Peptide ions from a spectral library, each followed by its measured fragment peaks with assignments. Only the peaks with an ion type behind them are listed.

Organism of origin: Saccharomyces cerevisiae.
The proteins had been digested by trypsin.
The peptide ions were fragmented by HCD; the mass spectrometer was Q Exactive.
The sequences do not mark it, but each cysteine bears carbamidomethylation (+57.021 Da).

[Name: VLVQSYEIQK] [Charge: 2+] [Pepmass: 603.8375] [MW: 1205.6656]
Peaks
[84.045, 976] = imm E-H2O
[84.081, 594] = imm K-NH3
[86.097, 5659] = imm L/I
[101.071, 1110] = imm Q
[102.055, 464] = imm E
[129.102, 1365] = y1-H2O
[130.087, 543] = y1-NH3
[136.076, 790] = imm Y
[147.113, 1206] = y1
[185.165, 9999] = a2
[198.087, 226] = int(QS-H2O)
[213.160, 8163] = b2
[216.098, 453] = int(QS)
[223.108, 471] = int(SY-CO)
[228.135, 1193] = int(VQ)
[242.151, 528] = int(IQ)
[251.102, 248] = int(SY)
[257.162, 715] = y2-H2O
[258.142, 1003] = y2-NH3
[275.170, 1383] = y2
[293.114, 423] = int(YE)
[312.227, 456] = b3
[315.168, 273] = int(VQS)
[362.135, 204] = int(SYE-H2O)
[380.143, 880] = int(SYE)
[388.258, 1113] = y3
[439.226, 706] = y7-H2O 2+
[493.227, 246] = int(SYEI)
[508.200, 530] = int(QSYE)
[517.296, 921] = y4
[680.360, 506] = y5
[767.381, 3039] = y6
[877.428, 240] = y7-H2O
[878.422, 1864] = y7-NH3
[895.457, 1479] = y7
[994.512, 2024] = y8
Confidence in the match: 99%

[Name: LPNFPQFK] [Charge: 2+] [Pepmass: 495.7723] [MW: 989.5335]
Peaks
[70.066, 7221] = imm P
[84.045, 934] = imm Q-NH3
[84.081, 1656] = imm K-NH3
[86.097, 9999] = imm L/I
[87.056, 603] = imm N
[101.071, 514] = imm Q
[120.081, 2780] = imm F
[129.102, 2881] = y1-H2O
[130.086, 1207] = y1-NH3
[147.112, 1987] = y1
[183.148, 882] = a2
[184.108, 142] = int(PN-CO)
[211.143, 432] = b2
[212.102, 1460] = int(PN)
[226.118, 696] = int(PQ)
[245.128, 129] = int(FP)
[294.180, 518] = y2
[325.187, 455] = b3
[359.171, 743] = int(PNF)
[373.187, 206] = int(FPQ)
[430.719, 361] = y7-NH3 2+
[439.231, 1553] = y7 2+
[444.262, 199] = a4
[472.255, 538] = b4
[519.290, 1836] = y4
[666.356, 821] = y5
[763.374, 184] = y6-NH3
[780.404, 984] = y6
[877.452, 436] = y7
Confidence in the match: 99%

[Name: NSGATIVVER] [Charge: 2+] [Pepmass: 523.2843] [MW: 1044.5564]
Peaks
[74.060, 644] = imm T
[84.045, 461] = imm E-H2O
[86.097, 3249] = imm L/I
[87.056, 3559] = a1
[102.055, 853] = imm E
[112.087, 338] = imm R-NH3
[117.066, 493] = int(SG-CO)
[127.050, 696] = int(SG-H2O)
[129.066, 1927] = int(GA)
[145.060, 1454] = int(SG)
[158.092, 493] = y1-NH3
[173.091, 456] = int(AT)
[174.087, 7602] = a2
[175.118, 5248] = y1
[184.071, 1485] = b2-H2O
[185.055, 1648] = b2-NH3
[187.143, 1581] = int(TI-CO)
[198.087, 377] = int(SGA-H2O)
[199.143, 328] = int(VV)
[201.122, 1147] = int(VE-CO)
[202.082, 9999] = b2
[212.102, 377] = int(GAT-H2O)
[215.138, 967] = int(TI)
[216.097, 864] = int(SGA)
[229.118, 412] = int(VE)
[230.113, 584] = int(GAT)
[241.093, 1462] = b3-H2O
[242.076, 1500] = b3-NH3
[259.103, 4663] = b3
[287.133, 659] = y2-NH3
[304.160, 1276] = y2
[312.129, 413] = b4-H2O
[313.111, 493] = b4-NH3
[314.206, 535] = int(TIV)
[317.146, 402] = int(SGAT)
[330.139, 969] = b4
[343.197, 365] = int(GATI)
[386.204, 665] = y3-NH3
[403.229, 3698] = y3
[413.177, 663] = b5-H2O
[413.742, 328] = y8-H2O 2+
[414.160, 510] = b5-NH3
[457.257, 435] = y9-H2O 2+
[502.297, 9940] = y4
[615.381, 6083] = y5
[698.417, 337] = y6-H2O
[716.428, 8803] = y6
[769.457, 338] = y7-H2O
[787.465, 2705] = y7
[826.479, 651] = y8-H2O
[844.486, 7704] = y8
[913.505, 342] = y9-H2O
[931.515, 996] = y9
Confidence in the match: 99%

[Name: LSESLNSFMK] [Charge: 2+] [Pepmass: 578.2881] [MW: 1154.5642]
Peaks
[84.044, 524] = imm E-H2O
[84.081, 714] = imm K-NH3
[86.096, 9999] = imm L/I
[87.055, 230] = imm N
[102.055, 1415] = imm E
[104.053, 174] = imm M
[120.081, 1203] = imm F
[129.102, 863] = y1-H2O
[130.086, 655] = y1-NH3
[147.112, 1191] = y1
[173.128, 3293] = a2
[183.112, 1321] = b2-H2O
[189.086, 648] = int(SE-CO)
[199.072, 581] = int(SE-H2O)
[201.123, 2210] = b2
[202.081, 186] = int(NS)
[217.080, 634] = int(SE)
[228.132, 209] = int(LN)
[260.141, 206] = y2-H2O
[278.151, 895] = y2
[286.102, 233] = int(SES-H2O)
[304.115, 194] = int(SES)
[312.154, 585] = b3-H2O
[349.146, 424] = int(NSF)
[399.193, 285] = b4-H2O
[425.222, 584] = y3
[495.217, 185] = y4-NH3
[512.256, 956] = y4
[609.267, 299] = y5-NH3
[626.292, 1055] = y5
[739.376, 606] = y6
[826.416, 1661] = y7
[937.444, 365] = y8-H2O
[955.449, 1395] = y8
[1024.471, 282] = y9-H2O
[1042.468, 1562] = y9
Confidence in the match: 99%

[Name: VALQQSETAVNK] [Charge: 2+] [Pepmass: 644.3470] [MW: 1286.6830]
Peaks
[101.071, 2953] = imm Q
[129.102, 8097] = y1-H2O
[130.086, 4207] = y1-NH3
[143.117, 4339] = a2
[147.112, 8643] = y1
[171.112, 9999] = b2
[244.129, 974] = y2-NH3
[261.155, 5648] = y2
[284.197, 991] = b3
[360.225, 942] = y3
[431.260, 1503] = y4
[493.748, 1616] = y9-H2O 2+
[532.307, 3360] = y5
[661.348, 1034] = y6
[748.383, 6859] = y7
[859.405, 2864] = y8-NH3
[876.435, 4110] = y8
[987.478, 1464] = y9-NH3
[1004.492, 1131] = y9
Confidence in the match: 99%

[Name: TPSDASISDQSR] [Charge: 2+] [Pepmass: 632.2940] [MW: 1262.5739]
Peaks
[171.112, 3765] = a2
[175.119, 3629] = y1
[199.109, 1955] = b2
[300.120, 1943] = int(PSD)
[372.194, 9999] = y3-H2O
[390.208, 975] = y3
[401.167, 681] = b4
[581.775, 979] = y11 2+
[592.269, 4246] = y5
[705.353, 1145] = y6
[792.383, 3244] = y7
[863.422, 2222] = y8
[978.461, 1993] = y9
[1065.485, 3514] = y10
Confidence in the match: 99%